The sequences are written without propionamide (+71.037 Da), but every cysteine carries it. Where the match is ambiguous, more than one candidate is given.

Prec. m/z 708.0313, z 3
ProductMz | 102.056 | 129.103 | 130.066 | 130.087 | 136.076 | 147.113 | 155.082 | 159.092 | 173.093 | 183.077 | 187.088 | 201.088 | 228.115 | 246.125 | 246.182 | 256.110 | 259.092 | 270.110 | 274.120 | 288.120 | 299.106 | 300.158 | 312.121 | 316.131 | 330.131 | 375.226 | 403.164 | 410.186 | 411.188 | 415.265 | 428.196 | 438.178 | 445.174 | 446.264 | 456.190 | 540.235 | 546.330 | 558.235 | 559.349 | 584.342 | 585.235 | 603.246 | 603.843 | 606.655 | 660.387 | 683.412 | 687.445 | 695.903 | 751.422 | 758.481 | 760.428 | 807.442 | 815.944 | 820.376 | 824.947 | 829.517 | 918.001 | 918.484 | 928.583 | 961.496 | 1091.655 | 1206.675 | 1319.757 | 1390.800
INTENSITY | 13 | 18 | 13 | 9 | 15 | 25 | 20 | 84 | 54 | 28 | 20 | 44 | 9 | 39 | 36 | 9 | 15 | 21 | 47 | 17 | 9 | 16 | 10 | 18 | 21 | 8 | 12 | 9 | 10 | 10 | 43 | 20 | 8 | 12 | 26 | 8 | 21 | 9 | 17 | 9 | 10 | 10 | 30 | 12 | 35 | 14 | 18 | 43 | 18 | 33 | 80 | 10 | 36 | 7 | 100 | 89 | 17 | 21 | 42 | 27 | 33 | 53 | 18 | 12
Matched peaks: 102.056 is a1 | 129.103 is y1-H2O | 130.087 is y1-NH3 | 136.076 is Imm-Y | 147.113 is y1 | 159.092 is Imm-W | 173.093 is a2 | 183.077 is b2-H2O | 201.088 is b2 | 246.125 is int SW-CO | 246.182 is y2 | 256.110 is int SW-H2O | 259.092 is int EE | 270.110 is b3-H2O | 274.120 is int SW | 288.120 is b3 | 300.158 is int ALD | 312.121 is int EEA-H2O | 316.131 is int WE | 330.131 is int EEA | 375.226 is y3 | 403.164 is int SWE | 415.265 is y8++ | 445.174 is int WEE | 446.264 is y4 | 456.190 is b4-H2O | 546.330 is y10++ | 559.349 is y5 | 585.235 is b5-H2O | 603.246 is b5 | 603.843 is y11++ | 660.387 is y12++ | 687.445 is y6 | 695.903 is y13++ | 751.422 is y14-H2O++ | 758.481 is y7 | 760.428 is y14++ | 815.944 is y15-H2O++ | 824.947 is y15++ | 829.517 is y8 | 928.583 is y9 | 961.496 is y17++ | 1091.655 is y10 | 1206.675 is y11 | 1319.757 is y12 | 1390.800 is y13
Putative peptide: EASWEEALDYVAAKLAEVK [almost certain]
PTMs: none
Elemental formula: C96H148N22O32
Error: +4.3 ppm
Explained intensity: 84%
Cleavages seen: 17 of 18
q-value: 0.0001
Protein: Thiosulfate reductase / polysulfide reductase chain A (SAMN02745219_00144, A0A1M6AHT1)

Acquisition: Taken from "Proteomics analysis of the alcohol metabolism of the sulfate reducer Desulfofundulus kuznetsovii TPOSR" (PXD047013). Organism: Desulfofundulus sp. TPOSR. Conditions of this sample: strain: TPOSR (DSM 110707); genome: GCF_011393055.1; material: cells; treatment: lactate (20 mM) as electron donor; time: mid-exponential phase. The proteins were cleaved with trypsin. Mass spectrometer: Orbitrap Exploris 480. Fragmentation method: HCD.